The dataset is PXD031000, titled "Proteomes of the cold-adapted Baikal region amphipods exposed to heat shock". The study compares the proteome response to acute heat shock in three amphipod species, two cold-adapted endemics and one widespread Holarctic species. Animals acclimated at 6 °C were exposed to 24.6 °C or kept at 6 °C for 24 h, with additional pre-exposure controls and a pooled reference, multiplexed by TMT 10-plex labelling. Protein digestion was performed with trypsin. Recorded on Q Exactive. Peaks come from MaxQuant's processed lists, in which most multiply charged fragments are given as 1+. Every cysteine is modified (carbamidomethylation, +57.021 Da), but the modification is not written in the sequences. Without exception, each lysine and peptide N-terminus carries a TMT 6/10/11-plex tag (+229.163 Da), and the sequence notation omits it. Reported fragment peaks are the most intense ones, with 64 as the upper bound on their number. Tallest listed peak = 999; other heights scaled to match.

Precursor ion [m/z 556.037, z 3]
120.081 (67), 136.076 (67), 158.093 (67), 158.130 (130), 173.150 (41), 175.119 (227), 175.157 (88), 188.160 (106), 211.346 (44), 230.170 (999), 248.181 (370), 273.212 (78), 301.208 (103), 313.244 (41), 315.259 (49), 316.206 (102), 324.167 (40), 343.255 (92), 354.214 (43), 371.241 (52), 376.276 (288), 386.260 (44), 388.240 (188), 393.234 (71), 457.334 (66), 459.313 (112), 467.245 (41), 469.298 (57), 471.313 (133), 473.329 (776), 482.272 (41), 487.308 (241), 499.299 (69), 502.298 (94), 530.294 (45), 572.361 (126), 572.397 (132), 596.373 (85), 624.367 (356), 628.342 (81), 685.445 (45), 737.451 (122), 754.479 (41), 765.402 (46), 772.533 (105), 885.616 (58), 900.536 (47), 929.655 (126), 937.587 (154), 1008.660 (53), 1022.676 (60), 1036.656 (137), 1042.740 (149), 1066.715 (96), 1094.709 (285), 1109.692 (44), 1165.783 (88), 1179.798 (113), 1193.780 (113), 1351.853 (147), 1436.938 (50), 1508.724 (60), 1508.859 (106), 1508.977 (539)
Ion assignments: y1+ 376.28 | y2+ 473.33 | y3+ 572.40 | y4+ 929.66 | y5+ 1042.74 | y6+ 1179.80 | b1+ 301.21 | b2+ 388.24 | b3+ 487.31 | b4+ 624.37 | b5+ 737.45 | b6+ 1094.71 | b7+ 1193.78 | b3-H2O+ 469.30 | a1+ 273.21 | a3+ 459.31 | a4+ 596.37 | a6+ 1066.72 | a7+ 1165.78 | SVH internal 324.17 | cleaved tag 230.17
Proposed peptide: ASVHIKVPK (confidence 99%)
Elemental formula: C69[13C]12H139N16[15N]3O17 | Matched intensity: 53% | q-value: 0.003 | Precursor neutral mass: 1665.089 Da